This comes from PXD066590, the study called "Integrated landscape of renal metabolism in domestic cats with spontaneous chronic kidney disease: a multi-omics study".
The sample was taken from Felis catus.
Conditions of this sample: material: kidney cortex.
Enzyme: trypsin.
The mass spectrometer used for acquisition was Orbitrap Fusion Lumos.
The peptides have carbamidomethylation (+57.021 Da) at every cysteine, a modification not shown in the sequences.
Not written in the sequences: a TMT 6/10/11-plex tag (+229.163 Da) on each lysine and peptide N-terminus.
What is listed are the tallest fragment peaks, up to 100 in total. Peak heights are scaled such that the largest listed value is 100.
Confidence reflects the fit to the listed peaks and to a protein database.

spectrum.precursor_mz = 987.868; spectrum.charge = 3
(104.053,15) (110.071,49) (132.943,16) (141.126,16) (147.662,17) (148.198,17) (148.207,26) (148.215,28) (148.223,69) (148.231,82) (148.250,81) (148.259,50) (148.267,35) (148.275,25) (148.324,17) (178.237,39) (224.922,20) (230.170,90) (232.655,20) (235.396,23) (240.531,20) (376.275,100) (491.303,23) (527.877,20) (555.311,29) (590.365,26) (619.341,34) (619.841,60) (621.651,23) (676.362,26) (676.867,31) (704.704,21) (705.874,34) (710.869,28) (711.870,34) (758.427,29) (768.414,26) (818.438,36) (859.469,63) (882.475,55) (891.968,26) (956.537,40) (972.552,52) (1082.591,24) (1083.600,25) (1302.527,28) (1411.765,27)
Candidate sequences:
#1 NTALETLHQNSITQVSIYEVDK (confident, 99%)
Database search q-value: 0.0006
Labelled peaks: y1 376.28, y2 491.30, y3 590.37, y5 882.48, y7 1082.59, b5 758.43, b6 859.47, b7 972.55, b8++ 555.31, b9++ 619.34, b10++ 676.36, b11-H2O++ 710.87, b13-NH3++ 818.44, immonium H 110.07, tag ion 230.17, b10++ 13C 676.87, y7 13C 1083.60